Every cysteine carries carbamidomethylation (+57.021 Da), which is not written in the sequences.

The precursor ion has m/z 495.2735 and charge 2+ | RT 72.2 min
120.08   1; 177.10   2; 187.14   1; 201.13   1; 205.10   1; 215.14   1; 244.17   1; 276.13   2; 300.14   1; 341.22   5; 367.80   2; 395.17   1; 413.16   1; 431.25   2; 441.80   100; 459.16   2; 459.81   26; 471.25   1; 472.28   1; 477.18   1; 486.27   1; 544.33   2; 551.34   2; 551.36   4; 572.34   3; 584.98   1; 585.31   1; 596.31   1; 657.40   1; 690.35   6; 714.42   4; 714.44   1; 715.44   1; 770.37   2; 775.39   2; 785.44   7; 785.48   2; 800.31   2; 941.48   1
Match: GFAYPLPPK [highly likely, 90%]
Mods: none
Elemental formula: C50H72N10O11
Mass error: -5.8 ppm
Intensity explained: 15%
Precursor neutral mass: 988.532 Da
Identified fragments: 120.08 (Imm-F); 177.10 (a(2)); 205.10 (b(2)); 244.17 (y(2)); 276.13 (b(3)); 341.22 (y(3)); 486.27 (prec-H2O 2+); 551.36 (y(5)); 714.42 (y(6)); 785.44 (y(7))

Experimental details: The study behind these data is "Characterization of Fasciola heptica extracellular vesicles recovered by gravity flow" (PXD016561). This sample is of Fasciola hepatica origin. Recorded for this sample: material: extracellular vesicles from excretory-secretory products; time: adult stage, 5 h culture; extract: gravity flow dialysis isolation. Proteolytic enzyme: trypsin.